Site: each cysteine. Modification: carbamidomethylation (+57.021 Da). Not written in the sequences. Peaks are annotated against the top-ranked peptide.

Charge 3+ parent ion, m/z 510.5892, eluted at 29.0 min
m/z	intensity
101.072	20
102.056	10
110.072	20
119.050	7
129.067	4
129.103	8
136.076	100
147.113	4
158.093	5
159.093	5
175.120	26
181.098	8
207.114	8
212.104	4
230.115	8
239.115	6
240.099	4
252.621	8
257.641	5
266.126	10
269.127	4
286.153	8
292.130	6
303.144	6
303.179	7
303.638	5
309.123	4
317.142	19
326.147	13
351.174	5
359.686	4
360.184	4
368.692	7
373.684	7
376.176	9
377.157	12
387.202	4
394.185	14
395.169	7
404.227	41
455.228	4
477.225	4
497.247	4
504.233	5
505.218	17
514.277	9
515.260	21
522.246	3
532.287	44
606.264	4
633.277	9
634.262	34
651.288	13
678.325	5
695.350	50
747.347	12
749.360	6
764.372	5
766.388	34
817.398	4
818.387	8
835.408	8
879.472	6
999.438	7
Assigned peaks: y1 +R = 175.12, y2 +Q = 303.18, y3 +T = 404.23, y4 +Q = 532.29, y5 +Y = 695.35, y6 +A = 766.39, y7 +L = 879.47, b3 +QQH = 394.19, b4 +Q = 522.25, b5 +E = 651.29, b5++ = 326.15, b6 +L = 764.37, b7 +A = 835.41, b11++ = 678.33, y1-NH3 = 158.09, y2-NH3 = 286.15, y3-NH3 = 387.20, y4-H2O = 514.28, y4-NH3 = 515.26, y4-H2O++ = 257.64, y6-NH3 = 749.36, b2-H2O = 239.12, b2-NH3 = 240.10, b3-H2O = 376.18, b3-NH3 = 377.16, b4-H2O = 504.23, b4-NH3 = 505.22, b4-H2O++ = 252.62, b5-H2O = 633.28, b5-NH3 = 634.26, b5-H2O++ = 317.14, b6-NH3 = 747.35, b6-H2O++ = 373.68, b7-H2O = 817.40, b7-NH3 = 818.39, a1 = 101.07, internal QT-H2O = 212.10, internal QT = 230.12, internal QH = 266.13, internal YQ = 292.13, internal HQE = 395.17, imm E = 102.06, imm H = 110.07, imm Y = 136.08
Potential peptides: {"QQHQELAYQTQR": "secure"}
Modified residues: none; Matched intensity: 86%; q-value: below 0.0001; Observed mass: 1528.746 Da

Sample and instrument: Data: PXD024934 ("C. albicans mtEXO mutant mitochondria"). Species of origin: Candida albicans. Sample conditions: material: isolated mitochondria; extract: FASP trypsin digest. Proteins were proteolysed with trypsin. Acquisition details: instrument LTQ Orbitrap Elite, fragmentation HCD.